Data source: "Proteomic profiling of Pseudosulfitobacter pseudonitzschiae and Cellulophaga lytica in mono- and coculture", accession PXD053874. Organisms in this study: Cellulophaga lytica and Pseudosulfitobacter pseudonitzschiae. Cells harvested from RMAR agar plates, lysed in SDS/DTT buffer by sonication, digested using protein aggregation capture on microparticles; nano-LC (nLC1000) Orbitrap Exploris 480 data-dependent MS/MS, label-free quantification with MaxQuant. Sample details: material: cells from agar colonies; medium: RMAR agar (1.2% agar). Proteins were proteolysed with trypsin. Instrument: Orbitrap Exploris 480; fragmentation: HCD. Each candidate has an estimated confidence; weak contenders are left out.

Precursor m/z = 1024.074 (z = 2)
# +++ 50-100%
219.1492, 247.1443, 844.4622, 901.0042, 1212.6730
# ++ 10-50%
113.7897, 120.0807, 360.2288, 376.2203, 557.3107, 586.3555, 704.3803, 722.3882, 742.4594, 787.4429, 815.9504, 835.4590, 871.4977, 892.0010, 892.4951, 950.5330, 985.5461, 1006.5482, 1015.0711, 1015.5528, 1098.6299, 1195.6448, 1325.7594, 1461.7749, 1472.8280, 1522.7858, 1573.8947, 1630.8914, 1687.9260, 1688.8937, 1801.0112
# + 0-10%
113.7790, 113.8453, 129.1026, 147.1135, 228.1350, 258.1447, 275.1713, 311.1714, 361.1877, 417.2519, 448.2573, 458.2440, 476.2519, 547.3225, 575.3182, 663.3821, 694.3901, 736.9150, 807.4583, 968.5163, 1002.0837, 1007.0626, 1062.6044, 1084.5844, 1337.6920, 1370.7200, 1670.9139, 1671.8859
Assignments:
imm. F	120.0807
y1-H2O	129.1026
y1	147.1135
a2	219.1492
LN internal	228.1350
b2	247.1443
y2-NH3	258.1447
y2	275.1713
b3	360.2288
y3	376.2203
b4	417.2519
TFLN internal	476.2519
a6	547.3225
b6-H2O	557.3107
b6	575.3182
y5	586.3555
y11++	663.3821
a7	694.3901
b7-H2O	704.3803
b7	722.3882
y12++	736.9150
y6	742.4594
y13++	787.4429
y14++	815.9504
y15++	844.4622
y7	871.4977
y16-H2O++	892.0010
y16-NH3++	892.4951
y16++	901.0042
y17++	950.5330
y8-NH3	968.5163
y8	985.5461
precursor-H2O++	1015.0711
precursor-NH3++	1015.5528
b10	1062.6044
y9	1098.6299
y10-NH3	1195.6448
y10	1212.6730
y11	1325.7594
b13	1461.7749
y12	1472.8280
y13	1573.8947
y14	1630.8914
y15	1687.9260
y16	1801.0112
Putative IDs:
  FVLGGTFLNLNERPLTQK (99%)
PTMs: none
Monoisotopic mass: 2046.1262 Da
Bond coverage: 16 of 17
Protein's organism: Cellulophaga lytica
Neutral mass: 2046.133 Da